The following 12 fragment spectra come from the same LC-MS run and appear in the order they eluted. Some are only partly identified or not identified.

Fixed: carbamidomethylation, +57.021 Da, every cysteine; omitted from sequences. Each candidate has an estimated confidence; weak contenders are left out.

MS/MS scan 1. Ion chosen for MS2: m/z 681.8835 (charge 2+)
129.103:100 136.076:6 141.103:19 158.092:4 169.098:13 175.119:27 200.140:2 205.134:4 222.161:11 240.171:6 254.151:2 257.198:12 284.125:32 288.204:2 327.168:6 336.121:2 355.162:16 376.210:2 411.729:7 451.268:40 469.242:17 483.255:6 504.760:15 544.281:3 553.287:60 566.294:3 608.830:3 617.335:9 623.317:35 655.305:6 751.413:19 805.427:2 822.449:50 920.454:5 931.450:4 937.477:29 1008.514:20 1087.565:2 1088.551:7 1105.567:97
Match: KKPADAKGDYIR at M+1
Assignment confidence: 0.99
Formula: C60H100N18O18 | Intensity explained: 80% | Organism: Treponema denticola
What each peak is: y1 at 175.119 | y2 at 288.204 | y3 at 451.268 | y4 at 566.294 | y5 at 623.317 | y6 at 751.413 | y6 2+ at 376.210 | y7 at 822.449 | y7 2+ at 411.729 | y8 at 937.477 | y8 2+ at 469.242 | y9 at 1008.514 | y9 2+ at 504.760 | y10 at 1105.567 | y10 2+ at 553.287 | y11 2+ at 617.335 | b2 at 257.198 | y1-NH3 at 158.092 | y7-NH3 at 805.427 | y8-NH3 at 920.454 | y10-H2O at 1087.565 | y10-H2O 2+ at 544.281 | b2-NH3 at 240.171 | int PA-CO at 141.103 | int PA at 169.098 | int AK at 200.140 | int PAD at 284.125 | int GDY at 336.121 | int PADA at 355.162 | int PADAK at 483.255 | immonium Y at 136.076

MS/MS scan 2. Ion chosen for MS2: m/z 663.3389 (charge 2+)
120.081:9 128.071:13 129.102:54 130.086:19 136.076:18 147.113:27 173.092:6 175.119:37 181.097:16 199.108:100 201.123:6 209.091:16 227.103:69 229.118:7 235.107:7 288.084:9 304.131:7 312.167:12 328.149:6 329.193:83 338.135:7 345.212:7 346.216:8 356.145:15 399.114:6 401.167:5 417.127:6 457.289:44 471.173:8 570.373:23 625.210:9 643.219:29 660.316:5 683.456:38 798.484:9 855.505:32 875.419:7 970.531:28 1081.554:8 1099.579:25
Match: [+26.0157]-EAEDGDLIKPGR
Assignment confidence: 0.85
Intensity explained: 77% | Organism: Treponema denticola
What each peak is: y1 at 175.119 | y3 at 329.193 | y4 at 457.289 | y5 at 570.373 | y6 at 683.456 | y7 at 798.484 | y8 at 855.505 | y9 at 970.531 | y10 at 1099.579 | b2 at 227.103 | b3 at 356.145 | b4 at 471.173 | b6 at 643.219 | y3-NH3 at 312.167 | y10-H2O at 1081.554 | b2-H2O at 209.091 | b3-H2O at 338.135 | b6-H2O at 625.210 | a1 at 128.071 | a2 at 199.108 | a3 at 328.149 | int DL-CO at 201.123 | int DL at 229.118 | int DGD at 288.084 | int DGDL at 401.167 | int EDGD at 417.127

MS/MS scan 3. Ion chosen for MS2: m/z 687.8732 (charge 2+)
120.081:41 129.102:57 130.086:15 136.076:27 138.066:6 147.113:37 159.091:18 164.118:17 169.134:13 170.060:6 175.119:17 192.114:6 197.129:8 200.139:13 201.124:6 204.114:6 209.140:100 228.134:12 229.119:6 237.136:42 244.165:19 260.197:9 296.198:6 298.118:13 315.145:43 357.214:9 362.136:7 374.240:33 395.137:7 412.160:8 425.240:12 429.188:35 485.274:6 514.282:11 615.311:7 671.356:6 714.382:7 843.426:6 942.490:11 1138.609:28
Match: HVPVVEVN[-17.0265]GNTVK
Assignment confidence: 0.35
Also possible: HVPVVEVNGN[-17.0265]TVK - 0.35
The doubt is over which residue is modified.
What each peak is (top candidate): y1 at 147.113 | y6 at 615.311 | y7 at 714.382 | y8 at 843.426 | y9 at 942.490 | y11 at 1138.609 | b2 at 237.136 | y1-H2O at 129.102 | y1-NH3 at 130.086 | a2 at 209.140 | int VPV at 296.198 | int PVVE at 425.240

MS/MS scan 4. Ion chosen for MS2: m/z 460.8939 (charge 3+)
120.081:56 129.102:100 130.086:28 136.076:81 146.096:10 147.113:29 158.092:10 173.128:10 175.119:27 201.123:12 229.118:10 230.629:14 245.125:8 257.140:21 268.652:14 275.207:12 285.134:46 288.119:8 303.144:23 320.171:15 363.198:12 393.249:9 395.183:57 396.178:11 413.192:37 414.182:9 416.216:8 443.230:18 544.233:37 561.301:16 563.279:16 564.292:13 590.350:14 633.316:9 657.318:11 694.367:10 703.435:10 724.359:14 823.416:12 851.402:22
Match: HFQMIYTPTSR
Assignment confidence: 0.99
Formula: C62H93N17O17S | Intensity explained: 51% | Organism: Treponema denticola
What each peak is: y1 at 175.119 | y3 at 363.198 | y4 2+ at 230.629 | y5 at 561.301 | y6 at 724.359 | b2 at 285.134 | b3 at 413.192 | b4 at 544.233 | b5 at 657.318 | y1-NH3 at 158.092 | y2-NH3 at 245.125 | b3-H2O at 395.183 | a2 at 257.140 | immonium F at 120.081 | immonium Y at 136.076

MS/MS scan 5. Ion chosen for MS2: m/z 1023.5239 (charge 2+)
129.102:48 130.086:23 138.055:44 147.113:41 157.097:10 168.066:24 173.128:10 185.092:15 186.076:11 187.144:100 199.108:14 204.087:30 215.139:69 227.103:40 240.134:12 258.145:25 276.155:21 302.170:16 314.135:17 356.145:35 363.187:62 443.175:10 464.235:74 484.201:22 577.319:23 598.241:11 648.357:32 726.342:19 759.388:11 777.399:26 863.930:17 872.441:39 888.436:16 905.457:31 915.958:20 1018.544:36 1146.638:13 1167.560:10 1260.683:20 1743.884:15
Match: TLSPEEQNKIQEALTSEK at M+1
Assignment confidence: 0.99
Formula: C86H145N23O34 | Intensity explained: 86% | Organism: Treponema denticola
What each peak is: y1 at 147.113 | y2 at 276.155 | y3 at 363.187 | y4 at 464.235 | y5 at 577.319 | y6 at 648.357 | y7 at 777.399 | y8 at 905.457 | y9 at 1018.544 | y10 at 1146.638 | y11 at 1260.683 | y13 2+ at 759.388 | y15 at 1743.884 | y15 2+ at 872.441 | y16 2+ at 915.958 | b2 at 215.139 | b3 at 302.170 | y1-H2O at 129.102 | y1-NH3 at 130.086 | y2-H2O at 258.145 | y8-NH3 at 888.436 | y15-NH3 2+ at 863.930 | a2 at 187.144 | int SP-CO at 157.097 | int SP at 185.092 | int PE-CO at 199.108 | int PE at 227.103 | int SPE at 314.135 | int PEE at 356.145 | int SPEE at 443.175 | int PEEQ at 484.201 | int PEEQNK at 726.342

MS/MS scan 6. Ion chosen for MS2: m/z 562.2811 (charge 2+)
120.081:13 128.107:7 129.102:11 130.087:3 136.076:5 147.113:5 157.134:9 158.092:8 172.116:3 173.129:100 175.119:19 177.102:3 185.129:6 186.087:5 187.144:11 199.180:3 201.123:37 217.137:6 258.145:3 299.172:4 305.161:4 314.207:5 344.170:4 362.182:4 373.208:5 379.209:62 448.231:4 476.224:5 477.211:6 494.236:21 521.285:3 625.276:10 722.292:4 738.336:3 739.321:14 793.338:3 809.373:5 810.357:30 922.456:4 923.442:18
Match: SIIANMN[+0.9840]GFR
Assignment confidence: 0.99
Formula: C48H78N14O15S | Intensity explained: 81% | Organism: Treponema denticola
What each peak is: y1 at 175.119 | y3 at 379.209 | y4 at 494.236 | y5 at 625.276 | y6 at 739.321 | y7 at 810.357 | y8 at 923.442 | b2 at 201.123 | b3 at 314.207 | y1-NH3 at 158.092 | y2-NH3 at 305.161 | y3-NH3 at 362.182 | y4-H2O at 476.224 | y4-NH3 at 477.211 | y6-NH3 at 722.292 | a2 at 173.129 | int IA-CO at 157.134 | int IA at 185.129 | int AN at 186.087 | int IAN at 299.172 | immonium F at 120.081

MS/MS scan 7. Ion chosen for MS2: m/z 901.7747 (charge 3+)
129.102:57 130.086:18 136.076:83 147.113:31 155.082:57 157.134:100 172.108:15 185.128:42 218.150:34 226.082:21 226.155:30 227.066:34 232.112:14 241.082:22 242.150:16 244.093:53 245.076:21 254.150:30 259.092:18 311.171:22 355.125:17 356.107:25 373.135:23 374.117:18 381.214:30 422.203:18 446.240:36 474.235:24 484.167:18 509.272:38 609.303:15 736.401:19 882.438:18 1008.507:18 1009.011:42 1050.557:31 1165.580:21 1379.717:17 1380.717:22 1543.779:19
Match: ALQDEEPGVGYYTLDGEKNIGAYAK at M+2
Assignment confidence: 0.90
Formula: C120H181N29O42 | Intensity explained: 83% | Organism: Treponema denticola
What each peak is: y1 at 147.113 | y2 at 218.150 | y3 at 381.214 | y5 at 509.272 | y7 at 736.401 | y10 at 1050.557 | y11 at 1165.580 | y13 at 1379.717 | y19 2+ at 1008.507 | b2 at 185.128 | y1-H2O at 129.102 | y1-NH3 at 130.086 | a2 at 157.134 | int PG at 155.082 | int DE-H2O at 227.066 | int EE-H2O at 241.082 | int LQ at 242.150 | int QD at 244.093 | int DE at 245.076 | int PGV at 254.150 | int EE at 259.092 | int PGVG at 311.171 | int QDE-H2O at 355.125 | int DEE-H2O at 356.107 | int QDE at 373.135 | int DEE at 374.117 | int PGVGY at 474.235 | immonium Y at 136.076 | y19 2+ iso1 at 1009.011 | y13 iso1 at 1380.717

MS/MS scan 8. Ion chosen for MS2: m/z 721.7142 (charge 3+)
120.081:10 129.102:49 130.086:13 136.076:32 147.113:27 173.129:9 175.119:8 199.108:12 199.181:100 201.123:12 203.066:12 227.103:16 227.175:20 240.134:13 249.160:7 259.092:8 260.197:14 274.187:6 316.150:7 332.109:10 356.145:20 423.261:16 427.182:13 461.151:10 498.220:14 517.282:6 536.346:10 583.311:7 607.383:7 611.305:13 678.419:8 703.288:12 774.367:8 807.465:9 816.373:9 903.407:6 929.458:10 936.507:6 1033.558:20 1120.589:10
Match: LISDEEKNISPEEAALYIK at M+1
Assignment confidence: 0.99
Formula: C96H156N22O34 | Intensity explained: 86% | Organism: Treponema denticola
What each peak is: y1 at 147.113 | y2 at 260.197 | y3 at 423.261 | y4 at 536.346 | y5 at 607.383 | y6 at 678.419 | y7 at 807.465 | y8 at 936.507 | y9 at 1033.558 | y9 2+ at 517.282 | y10 at 1120.589 | b2 at 227.175 | b8 at 929.458 | y1-H2O at 129.102 | y1-NH3 at 130.086 | a2 at 199.181 | int IS-CO at 173.129 | int PE-CO at 199.108 | int IS at 201.123 | int SD at 203.066 | int PE at 227.103 | int EE at 259.092 | int ISD at 316.150 | int SDE at 332.109 | int PEE at 356.145 | int PEEA at 427.182 | int SDEE at 461.151 | int PEEAA at 498.220 | int PEEAAL at 611.305 | immonium Y at 136.076

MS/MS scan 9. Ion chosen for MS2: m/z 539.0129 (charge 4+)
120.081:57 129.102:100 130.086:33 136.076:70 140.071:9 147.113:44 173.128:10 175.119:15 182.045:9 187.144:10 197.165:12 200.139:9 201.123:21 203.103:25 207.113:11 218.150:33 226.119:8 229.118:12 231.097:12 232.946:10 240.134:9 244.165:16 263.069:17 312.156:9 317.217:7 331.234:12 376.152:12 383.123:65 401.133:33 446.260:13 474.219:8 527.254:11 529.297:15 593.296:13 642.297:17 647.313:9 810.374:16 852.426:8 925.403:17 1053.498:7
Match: TEKDYFDRLDYLM[+15.9949]DIAK at M+1
Assignment confidence: 0.99
Formula: C96H146N22O32S | Intensity explained: 64% | Organism: Treponema denticola
What each peak is: y1 at 147.113 | y2 at 218.150 | y3 at 331.234 | y4 at 446.260 | y5 at 593.296 | b2 at 231.097 | b4 at 474.219 | b10 2+ at 642.297 | y1-H2O at 129.102 | y1-NH3 at 130.086 | y2-H2O at 200.139 | y2-NH3 at 201.123 | y5-CH4SO at 529.297 | a2 at 203.103 | int LD at 229.118 | int M[+15.9949]D at 263.069 | int LM[+15.9949]D at 376.152 | immonium F at 120.081 | immonium Y at 136.076

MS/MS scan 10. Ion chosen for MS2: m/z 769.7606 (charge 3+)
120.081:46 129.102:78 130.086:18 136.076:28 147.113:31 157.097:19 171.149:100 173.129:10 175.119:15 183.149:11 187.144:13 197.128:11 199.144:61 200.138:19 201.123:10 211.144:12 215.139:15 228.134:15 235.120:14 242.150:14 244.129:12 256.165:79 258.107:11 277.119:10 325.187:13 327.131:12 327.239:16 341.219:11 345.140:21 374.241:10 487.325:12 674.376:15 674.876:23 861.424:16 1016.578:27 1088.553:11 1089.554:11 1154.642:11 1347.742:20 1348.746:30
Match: VVGVSSSTIQPPHPIFGDINIK at M+2
Assignment confidence: 0.90
Formula: C105H169N27O31 | Intensity explained: 79% | Organism: Treponema denticola
What each peak is: y1 at 147.113 | y3 at 374.241 | y4 at 487.325 | y9 at 1016.578 | y12 at 1347.742 | y12 2+ at 674.376 | b2 at 199.144 | b3 at 256.165 | y1-H2O at 129.102 | y1-NH3 at 130.086 | a2 at 171.149 | int VG at 157.097 | int PI-CO at 183.149 | int TI-CO at 187.144 | int TI-H2O at 197.128 | int IN-CO at 200.138 | int PI at 211.144 | int TI at 215.139 | int IN at 228.134 | int PH at 235.120 | int IQ at 242.150 | int GVS at 244.129 | int INI at 341.219 | immonium F at 120.081 | y12 2+ iso1 at 674.876 | y12 iso1 at 1348.746

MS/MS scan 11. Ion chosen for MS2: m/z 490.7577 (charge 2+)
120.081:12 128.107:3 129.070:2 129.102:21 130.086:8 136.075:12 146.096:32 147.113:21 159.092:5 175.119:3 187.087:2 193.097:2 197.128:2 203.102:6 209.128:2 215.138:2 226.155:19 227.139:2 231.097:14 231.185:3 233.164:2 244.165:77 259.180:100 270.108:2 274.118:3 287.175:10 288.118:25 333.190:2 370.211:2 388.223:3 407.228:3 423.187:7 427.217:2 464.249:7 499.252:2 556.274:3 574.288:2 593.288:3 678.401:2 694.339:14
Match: [+26.0157]-FITEGYPK
Assignment confidence: 0.90
Intensity explained: 91% | Organism: Treponema denticola
What each peak is: y1 at 147.113 | y2 at 244.165 | y3 at 407.228 | y4 at 464.249 | y5 at 593.288 | y6 at 694.339 | b2 at 287.175 | b3 at 388.223 | b5 at 574.288 | y1-H2O at 129.102 | y1-NH3 at 130.086 | y2-H2O at 226.155 | y2-NH3 at 227.139 | b3-H2O at 370.211 | b4-H2O at 499.252 | b5-H2O at 556.274 | a1 at 146.096 | a2 at 259.180 | int IT-H2O at 197.128 | int TE-CO at 203.102 | int IT at 215.138 | int TE at 231.097 | int TEG-H2O at 270.108 | int TEG at 288.118 | immonium F at 120.081 | immonium Y at 136.075

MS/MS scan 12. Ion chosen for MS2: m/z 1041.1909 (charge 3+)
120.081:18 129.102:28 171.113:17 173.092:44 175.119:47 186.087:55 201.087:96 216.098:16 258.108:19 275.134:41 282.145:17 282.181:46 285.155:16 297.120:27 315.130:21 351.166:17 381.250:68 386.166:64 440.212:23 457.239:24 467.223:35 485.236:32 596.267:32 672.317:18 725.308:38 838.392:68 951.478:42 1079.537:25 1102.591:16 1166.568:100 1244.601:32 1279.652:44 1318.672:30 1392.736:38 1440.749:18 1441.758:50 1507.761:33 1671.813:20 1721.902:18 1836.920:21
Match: AEGQVPTTSGIDKDTLDLLSQIIEEYER at M+1
Assignment confidence: 0.99
Formula: C134H218N34O51 | Intensity explained: 71% | Organism: Treponema denticola
What each peak is: y1 at 175.119 | y3 at 467.223 | y4 at 596.267 | y5 at 725.308 | y6 at 838.392 | y7 at 951.478 | y8 at 1079.537 | y9 at 1166.568 | y10 at 1279.652 | y11 at 1392.736 | y12 at 1507.761 | y14 at 1721.902 | y15 at 1836.920 | y23 2+ at 1318.672 | b2 at 201.087 | b3 at 258.108 | b4 at 386.166 | b5 at 485.236 | a2 at 173.092 | a5 at 457.239 | int GI at 171.113 | int GQ at 186.087 | int SQ at 216.098 | int GQV at 285.155 | int EGQ-H2O at 297.120 | int EGQ at 315.130

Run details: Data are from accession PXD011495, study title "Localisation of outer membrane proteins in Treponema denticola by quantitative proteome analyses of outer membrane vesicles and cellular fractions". The sample under study is from Treponema denticola ATCC 35405. Recorded for this sample: strain: ATCC 35405. Cleavage enzyme: trypsin. The mass spectrometer was Q Exactive.